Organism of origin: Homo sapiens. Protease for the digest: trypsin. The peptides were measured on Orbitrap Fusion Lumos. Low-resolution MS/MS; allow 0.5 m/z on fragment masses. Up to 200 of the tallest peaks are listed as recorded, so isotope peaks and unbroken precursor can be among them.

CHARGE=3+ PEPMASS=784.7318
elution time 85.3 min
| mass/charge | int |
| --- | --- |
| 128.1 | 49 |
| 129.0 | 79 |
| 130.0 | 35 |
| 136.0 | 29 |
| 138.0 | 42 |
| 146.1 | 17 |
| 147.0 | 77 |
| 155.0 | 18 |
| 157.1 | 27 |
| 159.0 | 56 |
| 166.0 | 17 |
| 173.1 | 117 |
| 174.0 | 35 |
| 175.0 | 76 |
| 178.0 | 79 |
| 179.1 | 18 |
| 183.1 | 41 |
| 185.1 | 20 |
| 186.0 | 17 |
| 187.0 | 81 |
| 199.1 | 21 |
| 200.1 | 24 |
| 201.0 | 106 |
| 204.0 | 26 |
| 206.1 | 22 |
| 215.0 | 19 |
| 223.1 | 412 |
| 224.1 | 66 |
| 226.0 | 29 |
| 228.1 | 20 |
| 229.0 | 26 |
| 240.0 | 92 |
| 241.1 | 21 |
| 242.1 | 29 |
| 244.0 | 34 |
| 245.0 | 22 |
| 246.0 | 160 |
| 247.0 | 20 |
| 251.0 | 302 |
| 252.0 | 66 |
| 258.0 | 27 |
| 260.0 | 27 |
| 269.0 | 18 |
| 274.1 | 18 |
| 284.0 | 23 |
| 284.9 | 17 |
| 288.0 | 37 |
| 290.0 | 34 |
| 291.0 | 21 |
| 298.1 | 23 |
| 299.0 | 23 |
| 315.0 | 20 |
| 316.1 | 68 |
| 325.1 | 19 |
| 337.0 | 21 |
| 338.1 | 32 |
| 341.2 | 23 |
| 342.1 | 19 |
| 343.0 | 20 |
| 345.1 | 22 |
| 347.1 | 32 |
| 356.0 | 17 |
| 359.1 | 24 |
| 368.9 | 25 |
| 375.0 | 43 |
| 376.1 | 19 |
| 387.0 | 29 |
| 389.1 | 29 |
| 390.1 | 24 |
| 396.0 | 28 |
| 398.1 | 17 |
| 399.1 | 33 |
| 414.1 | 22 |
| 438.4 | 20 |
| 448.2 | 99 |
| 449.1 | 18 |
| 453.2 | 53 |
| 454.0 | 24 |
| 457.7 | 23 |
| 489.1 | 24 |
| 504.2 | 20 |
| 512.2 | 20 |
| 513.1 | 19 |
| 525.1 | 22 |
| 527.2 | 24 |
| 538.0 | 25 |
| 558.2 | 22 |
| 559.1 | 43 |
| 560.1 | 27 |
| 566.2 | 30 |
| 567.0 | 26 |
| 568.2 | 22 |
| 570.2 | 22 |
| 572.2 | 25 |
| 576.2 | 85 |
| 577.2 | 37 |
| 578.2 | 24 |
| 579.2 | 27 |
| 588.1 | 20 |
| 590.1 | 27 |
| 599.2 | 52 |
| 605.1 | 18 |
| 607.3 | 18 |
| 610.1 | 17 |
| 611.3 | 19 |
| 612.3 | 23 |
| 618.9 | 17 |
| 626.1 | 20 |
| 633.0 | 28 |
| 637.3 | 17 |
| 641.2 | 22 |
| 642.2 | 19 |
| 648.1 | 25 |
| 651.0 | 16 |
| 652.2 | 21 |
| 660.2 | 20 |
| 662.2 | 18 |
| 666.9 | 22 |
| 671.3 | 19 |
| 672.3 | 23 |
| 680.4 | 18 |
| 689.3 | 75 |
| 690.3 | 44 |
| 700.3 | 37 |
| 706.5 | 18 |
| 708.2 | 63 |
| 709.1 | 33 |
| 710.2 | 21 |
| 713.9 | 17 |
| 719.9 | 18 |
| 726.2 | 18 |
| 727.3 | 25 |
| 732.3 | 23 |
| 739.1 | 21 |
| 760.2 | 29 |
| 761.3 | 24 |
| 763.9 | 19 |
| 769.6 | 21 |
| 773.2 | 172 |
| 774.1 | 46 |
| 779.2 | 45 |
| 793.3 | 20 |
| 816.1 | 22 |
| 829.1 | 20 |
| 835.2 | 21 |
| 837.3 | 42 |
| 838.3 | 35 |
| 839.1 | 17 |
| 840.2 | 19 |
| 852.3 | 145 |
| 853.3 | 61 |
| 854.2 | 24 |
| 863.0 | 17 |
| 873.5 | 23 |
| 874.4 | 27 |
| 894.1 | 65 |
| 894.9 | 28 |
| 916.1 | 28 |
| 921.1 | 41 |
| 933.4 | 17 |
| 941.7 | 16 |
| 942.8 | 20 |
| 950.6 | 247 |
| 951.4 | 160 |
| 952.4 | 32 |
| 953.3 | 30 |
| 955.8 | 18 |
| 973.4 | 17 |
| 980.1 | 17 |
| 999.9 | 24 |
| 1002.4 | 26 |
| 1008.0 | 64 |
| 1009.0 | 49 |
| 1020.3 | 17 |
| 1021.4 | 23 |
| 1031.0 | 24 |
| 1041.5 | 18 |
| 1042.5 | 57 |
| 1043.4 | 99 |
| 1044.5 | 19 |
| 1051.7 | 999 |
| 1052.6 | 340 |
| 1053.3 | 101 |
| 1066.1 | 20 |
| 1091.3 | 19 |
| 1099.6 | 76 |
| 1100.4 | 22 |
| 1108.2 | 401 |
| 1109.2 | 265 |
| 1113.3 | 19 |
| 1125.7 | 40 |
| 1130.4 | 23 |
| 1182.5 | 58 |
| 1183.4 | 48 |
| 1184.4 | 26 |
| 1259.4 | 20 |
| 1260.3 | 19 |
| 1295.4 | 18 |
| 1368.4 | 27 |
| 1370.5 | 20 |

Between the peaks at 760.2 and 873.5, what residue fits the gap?
They sit 113.3 apart, and that matches leucine or isoleucine (L/I) (residue mass 113.1).

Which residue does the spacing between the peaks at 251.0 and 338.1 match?
The residue matching the gap of 87.1 is serine (S), residue mass 87.0.

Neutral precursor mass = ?
With 1.00728 as the proton mass, (m/z − 1.00728) × 3 = 2351.174 Da.

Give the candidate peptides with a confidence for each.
{"HLSDIIEEREQELQKEEAR": 0.99}

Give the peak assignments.
y1 175.0, y2 246.0, y3 375.0, y6 760.2, y7 873.5, y8 1002.4, y12²⁺ 773.2, y15²⁺ 950.6, y17²⁺ 1051.7, y18²⁺ 1108.2, b2 251.0, b3 338.1, b4 453.2, a2 223.1, b14-NH3²⁺ or b14-H2O²⁺ 852.3

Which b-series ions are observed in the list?
b2, b3 and b4.